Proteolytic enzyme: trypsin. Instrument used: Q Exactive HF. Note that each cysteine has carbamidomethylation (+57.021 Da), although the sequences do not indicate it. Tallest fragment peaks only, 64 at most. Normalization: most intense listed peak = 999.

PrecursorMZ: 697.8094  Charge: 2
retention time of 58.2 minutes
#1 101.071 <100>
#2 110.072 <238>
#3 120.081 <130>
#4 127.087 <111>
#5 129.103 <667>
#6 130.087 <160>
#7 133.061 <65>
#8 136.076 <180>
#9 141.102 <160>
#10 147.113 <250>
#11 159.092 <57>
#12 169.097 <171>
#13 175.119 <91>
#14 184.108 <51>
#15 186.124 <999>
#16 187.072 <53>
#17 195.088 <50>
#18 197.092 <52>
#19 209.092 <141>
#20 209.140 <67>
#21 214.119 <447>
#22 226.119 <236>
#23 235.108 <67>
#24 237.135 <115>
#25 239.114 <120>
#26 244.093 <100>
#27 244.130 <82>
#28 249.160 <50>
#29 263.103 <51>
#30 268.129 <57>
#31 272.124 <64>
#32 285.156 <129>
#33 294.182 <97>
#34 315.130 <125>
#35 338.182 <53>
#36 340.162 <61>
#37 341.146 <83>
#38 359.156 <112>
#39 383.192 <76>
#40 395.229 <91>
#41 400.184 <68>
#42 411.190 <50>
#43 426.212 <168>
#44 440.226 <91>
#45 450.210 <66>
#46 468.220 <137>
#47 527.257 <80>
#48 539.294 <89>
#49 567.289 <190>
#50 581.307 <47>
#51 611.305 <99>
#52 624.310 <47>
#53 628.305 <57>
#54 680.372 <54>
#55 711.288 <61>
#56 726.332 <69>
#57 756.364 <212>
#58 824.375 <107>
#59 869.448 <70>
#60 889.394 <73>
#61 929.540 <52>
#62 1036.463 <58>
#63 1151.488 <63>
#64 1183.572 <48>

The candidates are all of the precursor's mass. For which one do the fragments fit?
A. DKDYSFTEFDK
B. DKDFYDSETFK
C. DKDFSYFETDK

Candidate B: DKDFYDSETFK.

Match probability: 0.99
Labelled peaks:
120.081: F immonium
129.103: y1-18
130.087: y1-17
136.076: Y immonium
147.113: y1
226.119: b2-18
244.130: b2
294.182: y2
341.146: b3-18
359.156: b3
395.229: y3
611.305: y5
726.332: y6
889.394: y7
1036.463: y8
1151.488: y9